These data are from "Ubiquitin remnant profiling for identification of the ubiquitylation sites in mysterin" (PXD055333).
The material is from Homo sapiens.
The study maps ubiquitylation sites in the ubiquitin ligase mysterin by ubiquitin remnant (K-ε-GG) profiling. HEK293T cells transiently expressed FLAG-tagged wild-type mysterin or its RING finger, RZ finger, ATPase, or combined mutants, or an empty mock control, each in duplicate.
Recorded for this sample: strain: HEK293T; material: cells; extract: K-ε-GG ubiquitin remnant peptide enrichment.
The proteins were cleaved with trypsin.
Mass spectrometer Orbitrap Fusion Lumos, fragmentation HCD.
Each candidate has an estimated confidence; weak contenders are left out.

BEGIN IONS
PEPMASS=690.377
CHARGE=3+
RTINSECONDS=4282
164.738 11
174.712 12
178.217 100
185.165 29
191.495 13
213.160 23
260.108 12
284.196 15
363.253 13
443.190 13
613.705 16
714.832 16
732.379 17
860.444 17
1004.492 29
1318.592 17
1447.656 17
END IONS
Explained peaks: {"y7": 1004.492, "a2": 185.165, "b2": 213.160, "y5": 860.444, "y4": 732.379, "y11-H2O^2": 714.832, "b3": 284.196, "int QDAQ": 443.190}
Proposed peptide: LVAIIIQDAQGSQWEK[+114.0429]R 0.90
Formula: C91H149N27O28 | Theoretical neutral mass: 2068.1065 Da | Matched intensity: 43% | Source protein: Interleukin-4 receptor subunit alpha (IL4R, P24394) | Residues: 274-290